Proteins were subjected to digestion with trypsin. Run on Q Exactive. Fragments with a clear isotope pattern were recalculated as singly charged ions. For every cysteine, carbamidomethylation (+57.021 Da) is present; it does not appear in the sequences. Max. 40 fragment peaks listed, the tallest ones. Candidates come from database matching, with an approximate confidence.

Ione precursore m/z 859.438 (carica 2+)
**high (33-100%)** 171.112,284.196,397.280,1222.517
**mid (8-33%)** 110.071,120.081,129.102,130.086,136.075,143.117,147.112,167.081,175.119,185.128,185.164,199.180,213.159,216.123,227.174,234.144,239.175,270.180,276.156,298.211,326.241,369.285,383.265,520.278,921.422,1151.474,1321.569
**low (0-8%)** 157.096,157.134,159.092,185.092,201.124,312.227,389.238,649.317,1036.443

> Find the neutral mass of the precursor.
1716.861 Da, found by subtracting 1.00728 from the m/z and multiplying the difference by 2.

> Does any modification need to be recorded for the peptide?
Nope.

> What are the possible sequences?
VAILVADDSNAEMLEK
Reliability: 99%

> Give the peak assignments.
y1-18 = 129.102 | y1-17 = 130.086 | a2 = 143.117 | y1 = 147.112 | internal AI-28 = 157.134 | b2 = 171.112 | internal AI = 185.128 | internal LV-28 = 185.164 | internal IL-28 = 199.180 | internal LV = 213.159 | internal IL = 227.174 | y2 = 276.156 | b3 = 284.196 | internal AIL = 298.211 | internal ILV = 326.241 | a4 = 369.285 | y3 = 389.238 | b4 = 397.280 | y4 = 520.278 | y5 = 649.317 | y8 = 921.422 | y9 = 1036.443 | y10 = 1151.474 | y11 = 1222.517 | y12 = 1321.569

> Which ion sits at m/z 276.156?
The identity of the m/z 276.156 peak is y2: the last 2 residues (EK), charge 1+.

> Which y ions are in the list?
y1, y2, y3, y4, y5, y8, y9, y10, y11 and y12.